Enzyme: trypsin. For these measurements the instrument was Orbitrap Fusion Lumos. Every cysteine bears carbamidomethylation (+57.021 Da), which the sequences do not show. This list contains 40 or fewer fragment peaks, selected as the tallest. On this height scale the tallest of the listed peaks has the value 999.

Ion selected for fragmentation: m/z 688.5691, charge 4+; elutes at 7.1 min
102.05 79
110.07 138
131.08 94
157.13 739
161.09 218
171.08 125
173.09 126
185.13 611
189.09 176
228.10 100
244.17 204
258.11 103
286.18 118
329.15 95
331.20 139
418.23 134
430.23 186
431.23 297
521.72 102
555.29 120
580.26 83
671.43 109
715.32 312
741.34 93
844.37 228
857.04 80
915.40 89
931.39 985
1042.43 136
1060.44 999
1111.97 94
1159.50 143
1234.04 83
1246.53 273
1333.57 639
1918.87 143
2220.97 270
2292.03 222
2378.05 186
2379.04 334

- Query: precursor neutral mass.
  With 1.00728 as the proton mass, (m/z − 1.00728) × 4 = 2750.247 Da.

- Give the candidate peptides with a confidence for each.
    LATSSASSQSHTFISSVESECHSSPK [high]

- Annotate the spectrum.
  244.17 y2; 331.20 y3; 418.23 y4; 555.29 y5; 715.32 y6; 844.37 y7; 931.39 y8; 1060.44 y9; 1159.50 y10; 580.26 y10^2+; 1246.53 y11; 1333.57 y12; 1918.87 y17; 2220.97 y20; 2292.03 y21; 2379.04 y22; 185.13 b2; 286.18 b3; 1042.43 y9-H2O; 521.72 y9-H2O^2+; 157.13 a2; 161.09 internal TS-CO; 171.08 internal TS-H2O; 173.09 internal AT; 189.09 internal TS; 102.05 imm E; 110.07 imm H